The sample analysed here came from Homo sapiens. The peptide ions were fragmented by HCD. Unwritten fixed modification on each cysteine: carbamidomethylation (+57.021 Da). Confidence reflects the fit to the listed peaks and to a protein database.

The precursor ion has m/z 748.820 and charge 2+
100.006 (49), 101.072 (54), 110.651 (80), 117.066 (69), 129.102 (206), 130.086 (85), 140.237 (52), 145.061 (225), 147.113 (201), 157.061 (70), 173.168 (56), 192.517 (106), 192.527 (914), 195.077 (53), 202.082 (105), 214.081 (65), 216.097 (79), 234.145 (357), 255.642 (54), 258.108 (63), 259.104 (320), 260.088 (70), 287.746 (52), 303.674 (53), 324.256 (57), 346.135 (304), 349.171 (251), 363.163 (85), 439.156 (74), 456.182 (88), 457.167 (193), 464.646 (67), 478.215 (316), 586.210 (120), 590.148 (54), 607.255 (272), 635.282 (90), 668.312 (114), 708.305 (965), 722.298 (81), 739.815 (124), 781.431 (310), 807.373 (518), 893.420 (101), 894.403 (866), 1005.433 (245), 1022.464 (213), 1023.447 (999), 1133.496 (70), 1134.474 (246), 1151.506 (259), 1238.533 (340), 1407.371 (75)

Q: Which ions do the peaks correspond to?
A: 147.113 is y1 +K, 234.145 is y2 +S, 349.171 is y3 +D, 478.215 is y4 +Q(+0.98), 607.255 is y5 +E, 708.305 is y6 +T, 807.373 is y7 +V, 894.403 is y8 +S, 1023.447 is y9 +E, 1151.506 is y10 +Q, 1238.533 is y11 +S, 145.061 is b2 +SG, 259.104 is b3 +N, 346.135 is b4 +S, 129.102 is y1-H2O, 130.086 is y1-NH3, 1005.433 is y9-H2O, 1133.496 is y10-H2O, 1134.474 is y10-NH3, 456.182 is b5-H2O, 457.167 is b5-NH3, 586.210 is b6-NH3, 117.066 is a2, 739.815 is parent-H2O(2+), 202.082 is int. NS, 216.097 is int. SQ, 258.108 is int. QE, 101.072 is imm Q

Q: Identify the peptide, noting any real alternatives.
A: SGNSQESVTEQ(+0.98)DSK, almost certain